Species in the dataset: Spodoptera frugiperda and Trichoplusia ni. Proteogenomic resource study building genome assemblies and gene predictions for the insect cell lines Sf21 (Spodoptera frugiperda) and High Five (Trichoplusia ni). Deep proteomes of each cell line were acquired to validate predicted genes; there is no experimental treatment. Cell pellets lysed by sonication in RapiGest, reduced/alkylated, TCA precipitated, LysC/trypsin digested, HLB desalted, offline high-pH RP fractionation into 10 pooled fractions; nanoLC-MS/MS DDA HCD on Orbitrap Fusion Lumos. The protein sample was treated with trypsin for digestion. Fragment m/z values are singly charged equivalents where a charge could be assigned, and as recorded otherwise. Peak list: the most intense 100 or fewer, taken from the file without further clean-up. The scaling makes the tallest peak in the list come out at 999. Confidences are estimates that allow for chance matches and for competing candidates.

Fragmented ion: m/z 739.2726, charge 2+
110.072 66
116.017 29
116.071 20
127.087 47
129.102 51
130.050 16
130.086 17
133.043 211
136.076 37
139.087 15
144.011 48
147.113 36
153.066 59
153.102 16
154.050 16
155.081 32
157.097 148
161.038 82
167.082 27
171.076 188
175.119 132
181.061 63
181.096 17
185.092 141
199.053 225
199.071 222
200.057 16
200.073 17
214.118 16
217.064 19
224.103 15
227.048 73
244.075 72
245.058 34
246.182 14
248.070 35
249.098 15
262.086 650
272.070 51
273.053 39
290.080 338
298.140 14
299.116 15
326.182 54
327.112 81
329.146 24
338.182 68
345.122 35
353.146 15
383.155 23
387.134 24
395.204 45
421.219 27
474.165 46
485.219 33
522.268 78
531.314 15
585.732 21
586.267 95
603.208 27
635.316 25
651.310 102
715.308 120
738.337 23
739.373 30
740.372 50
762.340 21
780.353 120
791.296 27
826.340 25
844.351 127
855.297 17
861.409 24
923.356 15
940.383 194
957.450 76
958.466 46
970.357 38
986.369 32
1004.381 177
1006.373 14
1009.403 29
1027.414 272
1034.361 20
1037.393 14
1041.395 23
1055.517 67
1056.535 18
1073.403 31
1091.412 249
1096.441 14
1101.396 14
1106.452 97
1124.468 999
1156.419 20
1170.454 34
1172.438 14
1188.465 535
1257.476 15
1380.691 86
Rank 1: C[+57.0215]EPSC[+57.0215]EETM[+15.9949]YR (very strong)
Formula: C57H88N16O24S3
Cleavages seen: 9 of 10
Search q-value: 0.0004
Protein match: LOW QUALITY PROTEIN: enhancer of mRNA-decapping protein 4 (LOC118273582, A0A9R0ENE5)
Organism: Spodoptera frugiperda
Measured neutral mass: 1476.531 Da
Interpreted peaks: 175.12 = y1, 338.18 = y2, 485.22 = y3, 586.27 = y4, 715.31 = y5, 844.35 = y6, 1004.38 = y7, 1091.41 = y8, 1188.47 = y9, 290.08 = b2, 387.13 = b3, 474.17 = b4, 421.22 = y3-CH4SO, 522.27 = y4-CH4SO, 651.31 = y5-CH4SO, 780.35 = y6-CH4SO, 826.34 = y6-H2O, 940.38 = y7-CH4SO, 986.37 = y7-H2O, 1027.41 = y8-CH4SO, 1073.40 = y8-H2O, 1124.47 = y9-CH4SO, 1170.45 = y9-H2O, 585.73 = y9-H2O^2+, 272.07 = b2-H2O, 133.04 = a1, 262.09 = a2, 327.11 = int. PSC[+57.0215]-H2O, 345.12 = int. PSC[+57.0215], 603.21 = int. PSC[+57.0215]EE, 136.08 = immonium Y